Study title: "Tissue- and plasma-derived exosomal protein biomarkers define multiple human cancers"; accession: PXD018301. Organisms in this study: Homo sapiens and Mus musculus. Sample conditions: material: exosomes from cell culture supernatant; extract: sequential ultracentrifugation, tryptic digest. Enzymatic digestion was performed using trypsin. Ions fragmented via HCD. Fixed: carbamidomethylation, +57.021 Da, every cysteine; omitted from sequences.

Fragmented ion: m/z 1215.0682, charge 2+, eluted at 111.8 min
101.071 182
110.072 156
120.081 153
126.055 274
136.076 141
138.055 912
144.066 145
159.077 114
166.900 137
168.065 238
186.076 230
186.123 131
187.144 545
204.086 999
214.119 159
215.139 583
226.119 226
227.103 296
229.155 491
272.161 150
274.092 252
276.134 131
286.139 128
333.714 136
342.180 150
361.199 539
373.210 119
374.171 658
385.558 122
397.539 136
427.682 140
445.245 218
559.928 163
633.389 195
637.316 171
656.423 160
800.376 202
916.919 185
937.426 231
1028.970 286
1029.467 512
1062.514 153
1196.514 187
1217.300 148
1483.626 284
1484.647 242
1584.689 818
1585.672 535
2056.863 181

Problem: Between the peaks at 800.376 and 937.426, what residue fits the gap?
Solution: That is a gap of 137.050, so it matches histidine (H) (residue mass 137.059).

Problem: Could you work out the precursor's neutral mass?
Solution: From (m/z − 1.00728) × 2 we get 2428.122 Da.

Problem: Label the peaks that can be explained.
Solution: 361.199 y(2); 637.316 y(4); 800.376 y(5); 937.426 y(6); 1196.514 y(8); 1483.626 y(11); 1584.689 y(12); 1028.970 y(16)^2; 215.139 b(2); 272.161 b(3); 373.210 b(4); 187.144 a(2); 374.171 internal-PEF; 110.072 immonium H; 120.081 immonium F; 136.076 immonium Y; 1029.467 y(16)^2 13C

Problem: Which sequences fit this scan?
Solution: TLGTPEFVTATDCVHYFEWR
Est. probability: 0.99